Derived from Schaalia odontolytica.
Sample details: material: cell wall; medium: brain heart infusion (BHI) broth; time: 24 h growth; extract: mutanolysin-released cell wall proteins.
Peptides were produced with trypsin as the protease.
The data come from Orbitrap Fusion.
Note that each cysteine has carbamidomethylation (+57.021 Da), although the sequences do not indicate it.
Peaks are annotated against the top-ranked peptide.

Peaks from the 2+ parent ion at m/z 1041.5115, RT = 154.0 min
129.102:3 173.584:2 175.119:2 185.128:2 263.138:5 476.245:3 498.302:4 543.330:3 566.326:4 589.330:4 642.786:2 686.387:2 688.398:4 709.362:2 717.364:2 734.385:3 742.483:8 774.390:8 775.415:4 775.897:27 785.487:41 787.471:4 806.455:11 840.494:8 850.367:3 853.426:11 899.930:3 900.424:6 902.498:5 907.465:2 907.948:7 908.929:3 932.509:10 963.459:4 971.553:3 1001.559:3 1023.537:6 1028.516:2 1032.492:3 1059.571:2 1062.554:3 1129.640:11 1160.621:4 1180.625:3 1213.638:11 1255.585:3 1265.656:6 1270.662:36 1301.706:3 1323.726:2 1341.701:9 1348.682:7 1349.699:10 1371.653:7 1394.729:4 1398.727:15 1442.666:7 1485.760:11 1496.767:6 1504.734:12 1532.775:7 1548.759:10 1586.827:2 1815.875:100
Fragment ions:
- y12+, 1270.662
- y14+, 1398.727
- y11+, 1213.638
- y15+, 1485.760
- y13+, 1341.701
- y19-NH3++, 907.948
- y8+, 902.498
- y5+, 589.330
- y6+, 688.398
- y7+, 787.471
- y9+, 1001.559
- y4+, 476.245
- precursor-H2O++, 1032.492
- y15-H2O++, 734.385
- y1+, 175.119
Top candidate: SYSTGTSGAGPDVDVVIEATR - probable
PTMs: none; Molecular formula: C87H140N24O35; Monoisotopic mass: 2080.9913 Da; Share of listed intensity explained: 23%; Bond coverage: 12 of 20; Precursor neutral mass: 2081.008 Da; Stretches of unproven order: S1-T6, P11-D12, E18-T20